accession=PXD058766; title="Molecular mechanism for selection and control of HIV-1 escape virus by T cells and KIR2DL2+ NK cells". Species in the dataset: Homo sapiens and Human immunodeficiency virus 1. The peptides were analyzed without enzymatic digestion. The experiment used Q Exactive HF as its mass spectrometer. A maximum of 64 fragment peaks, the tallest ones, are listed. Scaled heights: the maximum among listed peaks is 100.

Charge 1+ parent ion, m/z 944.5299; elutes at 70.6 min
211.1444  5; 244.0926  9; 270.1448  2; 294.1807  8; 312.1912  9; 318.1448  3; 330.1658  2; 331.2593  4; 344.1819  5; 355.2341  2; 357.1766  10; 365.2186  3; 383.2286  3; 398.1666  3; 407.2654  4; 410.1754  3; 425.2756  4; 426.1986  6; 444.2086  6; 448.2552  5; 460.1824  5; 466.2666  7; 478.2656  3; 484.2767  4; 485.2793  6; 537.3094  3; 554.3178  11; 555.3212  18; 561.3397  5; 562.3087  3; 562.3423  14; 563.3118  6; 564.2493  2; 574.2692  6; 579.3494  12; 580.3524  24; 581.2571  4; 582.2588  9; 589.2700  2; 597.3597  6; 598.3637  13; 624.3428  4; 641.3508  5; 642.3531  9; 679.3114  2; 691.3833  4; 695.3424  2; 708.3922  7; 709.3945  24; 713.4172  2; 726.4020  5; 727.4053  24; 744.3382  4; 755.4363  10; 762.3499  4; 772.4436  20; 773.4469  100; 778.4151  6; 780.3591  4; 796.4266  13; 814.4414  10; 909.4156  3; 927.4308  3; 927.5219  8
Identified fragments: {"y5": 562.3087, "y7 +PL": 772.4436, "b3 +TAP": 270.1448, "b4 +L": 383.2286, "b5 +T": 484.2767, "b6 +L": 597.3597, "b7 +E": 726.4020, "y3-H2O": 330.1658, "b4-H2O": 365.2186, "b5-H2O": 466.2666, "b6-H2O": 579.3494, "b7-H2O": 708.3922, "a4": 355.2341}
ID: TAPLTLESL - confident, 99%
PTMs: none
Monoisotopic mass: 943.5226 Da
Precursor mass error: +0.0 ppm
Intensity explained: 14%
Observed mass: 943.523 Da